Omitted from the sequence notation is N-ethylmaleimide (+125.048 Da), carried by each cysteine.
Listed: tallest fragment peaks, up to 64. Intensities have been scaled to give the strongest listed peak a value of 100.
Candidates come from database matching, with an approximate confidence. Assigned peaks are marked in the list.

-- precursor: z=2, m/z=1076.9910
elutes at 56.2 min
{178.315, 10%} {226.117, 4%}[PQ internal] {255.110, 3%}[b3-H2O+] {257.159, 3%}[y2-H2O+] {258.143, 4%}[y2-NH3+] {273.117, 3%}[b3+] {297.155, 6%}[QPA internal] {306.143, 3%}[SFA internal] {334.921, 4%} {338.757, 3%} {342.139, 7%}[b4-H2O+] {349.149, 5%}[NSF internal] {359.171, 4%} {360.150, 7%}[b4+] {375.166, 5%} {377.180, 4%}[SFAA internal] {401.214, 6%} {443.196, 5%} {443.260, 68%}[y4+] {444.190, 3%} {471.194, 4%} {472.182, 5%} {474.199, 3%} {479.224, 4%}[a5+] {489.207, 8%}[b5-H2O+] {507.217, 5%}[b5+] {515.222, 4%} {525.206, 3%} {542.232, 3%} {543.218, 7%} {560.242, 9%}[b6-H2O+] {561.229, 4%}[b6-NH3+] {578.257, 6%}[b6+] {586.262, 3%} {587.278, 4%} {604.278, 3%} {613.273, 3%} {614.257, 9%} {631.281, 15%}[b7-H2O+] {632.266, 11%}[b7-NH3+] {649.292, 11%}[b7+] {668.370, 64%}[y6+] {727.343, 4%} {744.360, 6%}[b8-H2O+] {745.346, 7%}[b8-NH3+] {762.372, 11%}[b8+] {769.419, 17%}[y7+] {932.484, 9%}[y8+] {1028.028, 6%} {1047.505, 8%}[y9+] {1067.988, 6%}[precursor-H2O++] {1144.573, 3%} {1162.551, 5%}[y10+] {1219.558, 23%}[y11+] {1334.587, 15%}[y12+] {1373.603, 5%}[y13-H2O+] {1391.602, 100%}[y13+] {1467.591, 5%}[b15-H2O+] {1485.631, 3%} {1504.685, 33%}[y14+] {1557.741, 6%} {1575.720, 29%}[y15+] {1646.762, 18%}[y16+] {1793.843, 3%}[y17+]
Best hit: SANSFAALGDGDDYTPQPAQK [near certain, 99%]
Elemental formula: C92H137N25O35
Precursor error: -1.6 ppm
Matched intensity: 83%
Cleavages seen: 14 of 20
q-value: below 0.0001
Peptide ends: one end was not made by the enzyme
Order not shown by the fragments: S1-N3, P16-Q17, P18-K21

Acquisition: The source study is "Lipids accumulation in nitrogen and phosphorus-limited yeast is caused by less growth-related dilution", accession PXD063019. The study covers Yarrowia lipolytica and Rhodotorula toruloides. Recorded for this sample: strain: IFO0880; material: cells; method: label-free data-dependent acquisition, Orbitrap Fusion Lumos. Digestion enzyme: trypsin. Ions fragmented via HCD.